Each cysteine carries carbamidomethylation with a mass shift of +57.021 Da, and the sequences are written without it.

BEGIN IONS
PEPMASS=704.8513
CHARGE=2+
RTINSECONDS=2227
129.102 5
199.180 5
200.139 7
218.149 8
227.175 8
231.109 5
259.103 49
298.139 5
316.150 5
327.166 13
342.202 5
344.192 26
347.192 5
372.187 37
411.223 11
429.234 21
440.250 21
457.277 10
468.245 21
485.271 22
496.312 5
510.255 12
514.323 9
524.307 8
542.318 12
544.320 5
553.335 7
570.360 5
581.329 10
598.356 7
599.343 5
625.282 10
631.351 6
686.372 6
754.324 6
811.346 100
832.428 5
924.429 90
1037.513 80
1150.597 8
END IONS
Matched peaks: 218.149 y2 +AK; 347.192 y3 +E; 510.255 y4 +Y; 625.282 y5 +D; 754.324 y6 +E; 811.346 y7 +G; 924.429 y8 +L; 1037.513 y9 +L; 1150.597 y10 +I; 259.103 b3 +SGN; 372.187 b4 +I; 485.271 b5 +L; 598.356 b6 +L; 129.102 y1-H2O; 200.139 y2-H2O; 468.245 b5-NH3; 581.329 b6-NH3; 231.109 a3; 344.192 a4; 457.277 a5; 570.360 a6; 199.180 IL-CO internal; 227.175 IL internal
Likeliest peptide: SGNILLGEDYEAK
Confidence: firm
Mods: none; Error: -0.1 ppm; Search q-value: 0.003; Cleavage: one end was not made by the enzyme; Order not shown by the fragments: S1-N3, A12-K13

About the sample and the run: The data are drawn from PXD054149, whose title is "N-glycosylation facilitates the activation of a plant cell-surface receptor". The sample under study is from Arabidopsis thaliana. Conditions of this sample: material: seedlings, MIK2-HA gel band; genotype: 35S::MIK2-HA overexpression; time: 2 weeks; medium: 1/2 MS plates; extract: anti-HA immunoprecipitation, in-gel trypsin digest. The proteins were cleaved with trypsin. Tandem mass spectra were obtained on Orbitrap Fusion Lumos by means of HCD fragmentation.